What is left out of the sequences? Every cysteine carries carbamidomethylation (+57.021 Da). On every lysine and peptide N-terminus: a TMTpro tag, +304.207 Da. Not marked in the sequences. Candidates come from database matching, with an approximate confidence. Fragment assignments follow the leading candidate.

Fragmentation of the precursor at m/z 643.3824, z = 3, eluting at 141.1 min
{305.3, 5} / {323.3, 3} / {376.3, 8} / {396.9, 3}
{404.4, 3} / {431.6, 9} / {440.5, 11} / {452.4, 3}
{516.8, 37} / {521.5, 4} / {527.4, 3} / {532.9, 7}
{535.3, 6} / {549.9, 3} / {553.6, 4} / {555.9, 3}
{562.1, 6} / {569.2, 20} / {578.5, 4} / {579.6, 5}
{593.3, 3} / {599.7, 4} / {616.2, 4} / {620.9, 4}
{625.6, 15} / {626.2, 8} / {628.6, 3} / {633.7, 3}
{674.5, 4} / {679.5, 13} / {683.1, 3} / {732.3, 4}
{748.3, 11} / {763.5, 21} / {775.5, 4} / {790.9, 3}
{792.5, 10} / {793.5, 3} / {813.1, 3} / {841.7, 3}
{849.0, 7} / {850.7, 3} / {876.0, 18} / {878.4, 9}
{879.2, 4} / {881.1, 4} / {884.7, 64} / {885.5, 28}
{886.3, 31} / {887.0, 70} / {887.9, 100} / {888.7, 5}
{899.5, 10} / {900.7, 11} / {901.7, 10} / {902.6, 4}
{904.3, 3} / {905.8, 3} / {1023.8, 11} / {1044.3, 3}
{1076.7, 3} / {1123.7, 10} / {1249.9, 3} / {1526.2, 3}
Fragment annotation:
1023.8 y6
1249.9 y8 +LI
625.6 y8 2+
683.1 y9 2+ +D
404.4 b1 +V
679.5 b3 +CD
792.5 b4 +L
376.3 a1
569.2 y7 2+ or b7 2+
793.5 b4 M+1
ID: VCDLIMTAIKR [0.90]
Theoretical neutral mass: 1927.1244 Da | Precursor mass error: +0.5 ppm | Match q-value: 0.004 | From protein: E3 ubiquitin-protein ligase HUWE1 (HUWE1, Q7Z6Z7) | Organism: Homo sapiens | Residues the ladder does not order: M6-R11

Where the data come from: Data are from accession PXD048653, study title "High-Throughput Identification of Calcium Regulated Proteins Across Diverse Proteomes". organism=Homo sapiens. HEK293T lysate mixed with EGTA, CaCl2, MgCl2 or both, heated 42-62 °C, soluble fraction collected; reduced, alkylated, SP3 cleanup, LysC/trypsin digestion, TMTpro labelling, fractionation; Orbitrap Eclipse LC-MS/MS. Sample details: strain: HEK293T; material: cell lysate, soluble fraction after heating; treatment: thermal gradient 42-62 °C (PISA). Enzymatic digestion was performed using trypsin. The peptide ions were fragmented by CID; the mass spectrometer was Orbitrap Eclipse. Fragment tolerance: 0.5 m/z.